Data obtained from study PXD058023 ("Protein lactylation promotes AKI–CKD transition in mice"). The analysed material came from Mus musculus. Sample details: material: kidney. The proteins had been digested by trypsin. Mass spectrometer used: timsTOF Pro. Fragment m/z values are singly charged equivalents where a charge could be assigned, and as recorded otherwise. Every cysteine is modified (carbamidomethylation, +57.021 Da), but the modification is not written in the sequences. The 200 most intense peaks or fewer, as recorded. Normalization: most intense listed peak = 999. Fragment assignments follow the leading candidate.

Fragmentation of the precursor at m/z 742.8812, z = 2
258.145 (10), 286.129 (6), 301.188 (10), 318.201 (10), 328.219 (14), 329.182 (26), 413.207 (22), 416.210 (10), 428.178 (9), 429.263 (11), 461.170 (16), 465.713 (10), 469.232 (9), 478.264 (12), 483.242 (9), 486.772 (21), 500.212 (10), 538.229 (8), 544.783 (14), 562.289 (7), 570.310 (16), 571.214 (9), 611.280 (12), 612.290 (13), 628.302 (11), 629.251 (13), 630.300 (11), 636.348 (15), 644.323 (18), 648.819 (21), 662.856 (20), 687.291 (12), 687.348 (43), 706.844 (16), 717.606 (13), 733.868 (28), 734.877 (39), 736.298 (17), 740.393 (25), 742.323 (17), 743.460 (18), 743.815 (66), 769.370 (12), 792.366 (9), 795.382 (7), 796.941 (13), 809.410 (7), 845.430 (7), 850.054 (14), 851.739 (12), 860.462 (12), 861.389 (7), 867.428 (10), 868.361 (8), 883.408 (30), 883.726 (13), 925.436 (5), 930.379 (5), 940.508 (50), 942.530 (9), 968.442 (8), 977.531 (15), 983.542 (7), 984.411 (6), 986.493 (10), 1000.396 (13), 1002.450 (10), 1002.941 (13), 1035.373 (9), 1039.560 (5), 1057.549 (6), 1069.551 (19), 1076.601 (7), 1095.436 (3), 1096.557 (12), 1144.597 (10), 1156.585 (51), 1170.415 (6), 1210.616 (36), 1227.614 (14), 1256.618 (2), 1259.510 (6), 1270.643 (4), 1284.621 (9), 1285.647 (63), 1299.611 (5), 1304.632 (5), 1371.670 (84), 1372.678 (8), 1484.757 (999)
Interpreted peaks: 413.207 = y4 | 740.393 = y7 +DIV | 940.508 = y8 +K[Lactyl] | 1069.551 = y9 +E | 1156.585 = y10 +S | 1227.614 = y11 +A | 1371.670 = y13 +SG | 258.145 = b3 +ISG | 329.182 = b4 +A | 416.210 = b5 +S | 648.819 = b12++ | 301.188 = a4 | 733.868 = p-H2O++ | 1484.757 = p | 1372.678 = y13 iso1
Match: ISGASEK[Lactyl]DIVHSGL
Probability correct: 90%
Calculated monoisotopic mass: 1483.7518 Da
Precursor error: -2.7 ppm
Bond coverage: 8 of 13
Organism: Mus musculus